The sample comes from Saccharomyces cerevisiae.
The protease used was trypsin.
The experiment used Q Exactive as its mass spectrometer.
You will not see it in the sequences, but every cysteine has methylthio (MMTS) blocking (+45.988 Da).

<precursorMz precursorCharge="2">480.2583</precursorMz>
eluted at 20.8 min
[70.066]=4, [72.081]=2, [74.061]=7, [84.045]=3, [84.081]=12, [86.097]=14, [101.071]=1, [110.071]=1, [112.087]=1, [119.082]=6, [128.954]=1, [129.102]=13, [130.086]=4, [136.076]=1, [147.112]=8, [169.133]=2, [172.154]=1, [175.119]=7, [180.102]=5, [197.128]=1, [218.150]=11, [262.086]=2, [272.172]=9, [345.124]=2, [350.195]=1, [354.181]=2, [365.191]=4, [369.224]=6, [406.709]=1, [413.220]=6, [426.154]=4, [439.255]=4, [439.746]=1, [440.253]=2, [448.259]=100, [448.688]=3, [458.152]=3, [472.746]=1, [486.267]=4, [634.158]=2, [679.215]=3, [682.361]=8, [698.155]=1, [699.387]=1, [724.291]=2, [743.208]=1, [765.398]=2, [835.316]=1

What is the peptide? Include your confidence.
#1 LM[+15.9949]SSRPPR - 0.95

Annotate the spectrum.
| m/z | ion |
|---|---|
| 175.119 | y_1 |
| 272.172 | y_2 |
| 369.224 | y_3 |
| 699.387 | y_6 |
| 350.195 | y_6^2 |
| 682.361 | y_6-NH3 |
| 197.128 | b_2-CH4SO |
| 448.259 | p-CH4SO^2 |
| 70.066 | Imm-P |
| 86.097 | Imm-L/I |
| 112.087 | Imm-R-NH3 |

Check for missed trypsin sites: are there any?
No missed sites.

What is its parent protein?
Multifunctional protein URA2 (URA2, P07259), residues 1883 to 1890.

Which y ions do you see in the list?
y1, y2, y3 and y6.